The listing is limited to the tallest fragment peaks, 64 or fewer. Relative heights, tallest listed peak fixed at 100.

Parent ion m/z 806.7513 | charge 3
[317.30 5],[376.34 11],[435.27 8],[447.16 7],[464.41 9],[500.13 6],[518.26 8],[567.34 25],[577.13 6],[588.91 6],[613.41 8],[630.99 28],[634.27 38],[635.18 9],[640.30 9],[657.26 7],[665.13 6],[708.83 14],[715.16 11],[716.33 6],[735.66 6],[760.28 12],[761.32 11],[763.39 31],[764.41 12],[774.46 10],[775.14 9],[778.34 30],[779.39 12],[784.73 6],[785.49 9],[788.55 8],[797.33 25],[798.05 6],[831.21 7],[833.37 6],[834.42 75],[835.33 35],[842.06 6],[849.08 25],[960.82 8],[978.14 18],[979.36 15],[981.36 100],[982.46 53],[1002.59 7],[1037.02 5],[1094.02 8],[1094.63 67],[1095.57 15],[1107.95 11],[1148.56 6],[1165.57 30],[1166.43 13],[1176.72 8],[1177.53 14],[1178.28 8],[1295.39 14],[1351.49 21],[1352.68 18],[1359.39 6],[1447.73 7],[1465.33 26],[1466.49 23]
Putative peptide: AC[Carbamidomethyl]SAIGAGIAM[Oxidation]IAGVGPGIGQGFAAGK [60%]
Measured neutral mass: 2417.232 Da
Ion assignments: 613.41 b7-H2O; 630.99 b14 2+; 708.83 b16 2+; 833.37 b19-H2O 2+; 1002.59 y11; 1037.02 b23 2+; 1094.02 y25 2+; 1107.95 b25 2+

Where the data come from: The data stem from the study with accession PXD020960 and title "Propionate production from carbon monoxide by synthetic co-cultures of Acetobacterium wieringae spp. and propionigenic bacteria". Organisms in this study: Acetobacterium wieringae and Anaerotignum neopropionicum DSM 3847. Sample details: strain: Acetobacterium wieringae strain JM + Anaerotignum neopropionicum DSM 3847; material: cell pellet; treatment: carbon monoxide with 20 mM acetate; medium: basal medium with 1 mM formate, 0.1 g/L yeast extract, 20 mM acetate, CO/N2/CO2 (50:30:20) headspace; time: day 15; extract: SDS lysate, in-gel trypsin digest; fraction: gel slice 2. Proteins were proteolysed with trypsin. Measured on LTQ Orbitrap (CID). Expect fragment mass errors of up to 0.5 m/z.